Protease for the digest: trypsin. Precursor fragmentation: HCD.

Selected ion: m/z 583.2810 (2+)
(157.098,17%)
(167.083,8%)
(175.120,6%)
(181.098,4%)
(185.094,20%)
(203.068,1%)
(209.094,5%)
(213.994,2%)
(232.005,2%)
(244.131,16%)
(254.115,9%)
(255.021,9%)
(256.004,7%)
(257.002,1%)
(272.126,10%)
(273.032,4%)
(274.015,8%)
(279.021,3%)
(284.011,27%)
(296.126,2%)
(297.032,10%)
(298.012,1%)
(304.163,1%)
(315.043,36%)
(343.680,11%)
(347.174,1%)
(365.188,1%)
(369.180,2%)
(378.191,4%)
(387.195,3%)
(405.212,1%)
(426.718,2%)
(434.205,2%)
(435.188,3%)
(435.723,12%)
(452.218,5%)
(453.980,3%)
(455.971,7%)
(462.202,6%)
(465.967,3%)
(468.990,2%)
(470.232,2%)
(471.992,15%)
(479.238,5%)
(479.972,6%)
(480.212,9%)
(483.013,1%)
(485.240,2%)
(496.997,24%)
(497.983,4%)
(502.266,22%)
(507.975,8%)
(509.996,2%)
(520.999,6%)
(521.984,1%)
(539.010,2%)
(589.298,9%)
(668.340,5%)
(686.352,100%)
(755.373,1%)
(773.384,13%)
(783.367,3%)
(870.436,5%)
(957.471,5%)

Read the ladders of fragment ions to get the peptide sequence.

For precursor m/z 583.2810 and charge 2+: neutral mass 1164.547 Da.

y series, read from the C-terminus, beginning at water plus a proton (19.018):
y1 175.120: +156.102 = R
y2 304.163: +129.043 = E
y3 405.212: +101.049 = T
y4 502.266: +97.054 = P
y5 589.298: +87.032 = S
y6 686.352: +97.054 = P
y7 773.384: +87.032 = S
y8 870.436: +97.052 = P
y9 957.471: +87.035 = S
Difference between MH+ and the last y ion: 208.08 = tentatively A + H, order unknown

b-ion series, N-terminus onward, starting at 1.007 (a proton):
b2 209.094: +208.087 = tentatively A + H, order unknown
b3 296.126: +87.032 = S
b5 480.212: +184.086 = tentatively P + S, order unknown

Sequence with mass gaps: (208.087 Da)SPSPSPTER.

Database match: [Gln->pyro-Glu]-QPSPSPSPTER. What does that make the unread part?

208.087: [Gln->pyro-Glu]-QP, 208.085 by calculation
Peptide mass: 1164.541 Da (calculated).

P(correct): 99%
What each peak is: 686.352: y6; 502.266: y4; 185.094: PS internal; 157.098: PS-28 internal; 773.384: y7; 435.723: y8^2; 343.680: y6^2; 272.126: SPS internal; 254.115: SPS-18 internal; 480.212: b5; 589.298: y5; 167.083: PS-18 internal; 175.120: y1; 462.202: b5-18; 452.218: a5; 209.094: b2; 668.340: y6-18; 870.436: y8; 479.238: y9^2; 957.471: y9; 378.191: y7-18^2; 181.098: a2; 387.195: y7^2; 426.718: y8-18^2; 296.126: b3; 485.240: y4-17; 369.180: PSPS internal; 470.232: y9-18^2; 755.373: y7-18; 304.163: y2; 405.212: y3